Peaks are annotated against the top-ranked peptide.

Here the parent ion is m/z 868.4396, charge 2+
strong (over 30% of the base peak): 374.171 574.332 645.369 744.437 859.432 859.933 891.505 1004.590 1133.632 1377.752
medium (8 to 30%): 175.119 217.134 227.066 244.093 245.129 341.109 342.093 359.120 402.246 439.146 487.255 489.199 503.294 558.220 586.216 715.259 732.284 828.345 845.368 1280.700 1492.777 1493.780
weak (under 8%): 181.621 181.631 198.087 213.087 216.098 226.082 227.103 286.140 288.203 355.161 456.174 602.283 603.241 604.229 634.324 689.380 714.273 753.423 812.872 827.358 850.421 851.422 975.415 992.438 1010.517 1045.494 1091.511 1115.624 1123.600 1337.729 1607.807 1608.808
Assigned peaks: 175.12 y1 +R, 288.20 y2 +I, 402.25 y3 +N, 503.29 y4 +T, 574.33 y5 +A, 645.37 y6 +A, 744.44 y7 +V, 891.51 y8 +F, 1004.59 y9 +L, 1133.63 y10 +E, 1280.70 y11 +F, 1377.75 y12 +P, 689.38 y12++, 1492.78 y13 +D, 1607.81 y14 +D, 244.09 b2 +QD, 359.12 b3 +D, 456.17 b4 +P, 603.24 b5 +F, 732.28 b6 +E, 845.37 b7 +L, 992.44 b8 +F, 1091.51 b9 +V, 1115.62 y10-H2O, 226.08 b2-H2O, 227.07 b2-NH3, 341.11 b3-H2O, 342.09 b3-NH3, 439.15 b4-NH3, 586.22 b5-NH3, 714.27 b6-H2O, 715.26 b6-NH3, 827.36 b7-H2O, 828.35 b7-NH3, 975.42 b8-NH3, 216.10 a2, 859.43 p-H2O++, 213.09 internal DP, 217.13 internal PF-CO, 245.13 internal PF, 374.17 internal PFE, 487.26 internal PFEL, 489.20 internal DPFE, 634.32 internal PFELF, 859.93 p-H2O++ isotope, 1493.78 y13 isotope, 1608.81 y14 isotope
Matches:
  QDDPFELFVAATNIR, probability 0.99
PTMs: none
Molecular formula: C78H118N20O25
Theoretical neutral mass: 1734.8577 Da
Error: +4.0 ppm
Share of listed intensity explained: 92%
Bonds covered: 14 of 14
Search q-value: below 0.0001
Taxon: Cricetulus griseus
Observed mass: 1734.865 Da
Order not shown by the fragments: none

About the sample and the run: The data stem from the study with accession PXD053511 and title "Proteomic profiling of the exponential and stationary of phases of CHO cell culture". The sample originates from Cricetulus griseus. Sample details: strain: CHO-K1GS (non-antibody producing); material: cell pellet; medium: CD FortiCHO with 4 mM L-glutamine; treatment: cycloheximide before harvest; dose: 100 µg/ml for 5 min; time: 96 h (exponential phase). The protease here was trypsin. MS/MS on Orbitrap Eclipse, fragmentation by HCD.